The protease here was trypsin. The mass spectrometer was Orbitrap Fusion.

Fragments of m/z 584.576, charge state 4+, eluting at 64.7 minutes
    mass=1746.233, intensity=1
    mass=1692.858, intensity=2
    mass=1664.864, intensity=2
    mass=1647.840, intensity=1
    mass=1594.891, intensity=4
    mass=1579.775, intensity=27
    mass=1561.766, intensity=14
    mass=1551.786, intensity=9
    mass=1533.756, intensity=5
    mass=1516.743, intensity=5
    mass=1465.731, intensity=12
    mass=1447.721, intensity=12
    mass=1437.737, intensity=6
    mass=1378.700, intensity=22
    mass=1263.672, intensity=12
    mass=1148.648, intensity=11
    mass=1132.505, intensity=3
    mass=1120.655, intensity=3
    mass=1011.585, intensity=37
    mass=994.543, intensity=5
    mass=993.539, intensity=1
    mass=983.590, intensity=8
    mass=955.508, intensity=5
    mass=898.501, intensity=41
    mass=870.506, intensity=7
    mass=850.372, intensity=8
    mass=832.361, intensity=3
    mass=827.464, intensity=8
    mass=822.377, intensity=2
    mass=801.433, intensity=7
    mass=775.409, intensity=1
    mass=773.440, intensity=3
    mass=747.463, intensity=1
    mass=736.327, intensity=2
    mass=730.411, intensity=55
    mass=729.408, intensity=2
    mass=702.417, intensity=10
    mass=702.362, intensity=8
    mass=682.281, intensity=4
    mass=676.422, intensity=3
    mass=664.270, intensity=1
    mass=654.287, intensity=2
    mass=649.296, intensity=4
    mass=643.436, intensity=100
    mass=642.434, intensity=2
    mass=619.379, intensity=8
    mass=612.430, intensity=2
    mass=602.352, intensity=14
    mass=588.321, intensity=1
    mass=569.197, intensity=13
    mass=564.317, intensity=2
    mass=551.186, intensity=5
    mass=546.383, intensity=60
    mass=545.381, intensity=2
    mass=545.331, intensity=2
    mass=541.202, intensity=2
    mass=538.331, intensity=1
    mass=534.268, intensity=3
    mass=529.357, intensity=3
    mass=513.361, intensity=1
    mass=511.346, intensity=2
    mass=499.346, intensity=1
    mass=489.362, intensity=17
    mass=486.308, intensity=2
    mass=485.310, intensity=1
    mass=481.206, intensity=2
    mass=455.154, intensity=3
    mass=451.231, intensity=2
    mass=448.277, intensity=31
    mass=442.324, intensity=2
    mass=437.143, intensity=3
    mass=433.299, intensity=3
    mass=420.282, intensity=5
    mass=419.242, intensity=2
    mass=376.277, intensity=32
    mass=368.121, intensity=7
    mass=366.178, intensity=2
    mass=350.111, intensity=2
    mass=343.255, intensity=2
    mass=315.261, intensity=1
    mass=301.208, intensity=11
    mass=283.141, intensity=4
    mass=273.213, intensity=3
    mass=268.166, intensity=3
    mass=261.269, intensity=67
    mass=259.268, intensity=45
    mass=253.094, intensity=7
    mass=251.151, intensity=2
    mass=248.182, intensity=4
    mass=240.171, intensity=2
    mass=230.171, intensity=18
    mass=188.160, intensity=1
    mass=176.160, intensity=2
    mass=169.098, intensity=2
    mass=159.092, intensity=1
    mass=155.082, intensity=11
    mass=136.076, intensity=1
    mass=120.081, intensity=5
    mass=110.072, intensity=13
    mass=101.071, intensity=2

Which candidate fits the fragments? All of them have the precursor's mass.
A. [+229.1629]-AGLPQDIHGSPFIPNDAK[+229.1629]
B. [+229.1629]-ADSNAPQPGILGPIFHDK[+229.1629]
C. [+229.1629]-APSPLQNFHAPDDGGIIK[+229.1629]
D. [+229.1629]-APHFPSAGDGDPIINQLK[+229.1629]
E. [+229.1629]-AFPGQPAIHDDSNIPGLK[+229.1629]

Option: E; peptide: [+229.1629]-AFPGQPAIHDDSNIPGLK[+229.1629]. Matching b and y ions: 3 for A, 2 for B, 3 for C, 6 for D and 18 for E.

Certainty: very high
Ion assignments:
mz,ion
101.071,imm(Q)
110.072,imm(H)
120.081,imm(F)
155.082,PG internal
169.098,PA internal
230.171,tag ion
251.151,IH internal
253.094,HD internal
268.166,IPG internal
273.213,a(1)
283.141,PGQ internal
301.208,b(1)
366.178,IHD internal
368.121,HDD internal
376.277,y(1)
419.242,PAIH internal
420.282,a(2)
448.277,b(2)
451.231,PGQPA internal
455.154,HDDS internal
481.206,IHDD internal
489.362,y(2)
529.357,y(3)-NH3
534.268,PAIHD internal
545.331,b(3)
546.383,y(3)
564.317,PGQPAI internal
602.352,b(4)
643.436,y(4)
649.296,PAIHDD internal
702.417,a(5)
730.411,b(5)
827.464,b(6)
870.506,a(7)
898.501,b(7)
983.590,a(8)
1011.585,b(8)
1120.655,a(9)
1148.648,b(9)
1263.672,b(10)
1378.700,b(11)
1437.737,a(12)
1447.721,b(12)-H2O
1465.731,b(12)
1551.786,a(13)
1561.766,b(13)-H2O
1579.775,b(13)
1664.864,a(14)
1692.858,b(14)